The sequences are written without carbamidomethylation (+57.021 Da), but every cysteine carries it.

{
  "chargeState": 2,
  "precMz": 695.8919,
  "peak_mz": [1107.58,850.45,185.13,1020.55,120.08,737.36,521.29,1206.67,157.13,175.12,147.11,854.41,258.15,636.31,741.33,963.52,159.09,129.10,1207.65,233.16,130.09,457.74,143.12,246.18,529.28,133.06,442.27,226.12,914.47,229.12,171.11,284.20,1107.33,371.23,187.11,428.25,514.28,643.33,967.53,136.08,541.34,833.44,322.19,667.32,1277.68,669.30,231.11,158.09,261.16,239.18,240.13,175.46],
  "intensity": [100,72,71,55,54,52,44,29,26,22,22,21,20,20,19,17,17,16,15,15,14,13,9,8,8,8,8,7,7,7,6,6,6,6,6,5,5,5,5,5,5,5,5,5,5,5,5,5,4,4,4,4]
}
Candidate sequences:
#1 LAVSGLLTDQAFR | 99%
Error: +5.5 ppm
Bonds covered: 11 of 12
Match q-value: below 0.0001
Neutral mass: 1389.769 Da
Residues the ladder does not order: Q10-A11
Ions assigned:
  175.12 y1
  322.19 y2
  521.29 y4
  636.31 y5
  737.36 y6
  850.45 y7
  963.52 y8
  1020.55 y9
  1107.58 y10
  1206.67 y11
  1277.68 y12
  185.13 b2
  284.20 b3
  371.23 b4
  428.25 b5
  541.34 b6
  158.09 y1-NH3
  157.13 a2
  143.12 internal AV-CO
  171.11 internal AV
  187.11 internal VS
  240.13 internal AVS-H2O
  258.15 internal AVS
  120.08 F immonium

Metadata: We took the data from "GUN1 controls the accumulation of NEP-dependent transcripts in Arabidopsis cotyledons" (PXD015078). This one is from Arabidopsis thaliana. Sample details: strain: Col-0; genotype: wild type; material: seedlings (cotyledons); treatment: lincomycin; time: 6 days after sowing; extract: soluble protein fraction. Digestion protease: trypsin. Instrument used: Q Exactive.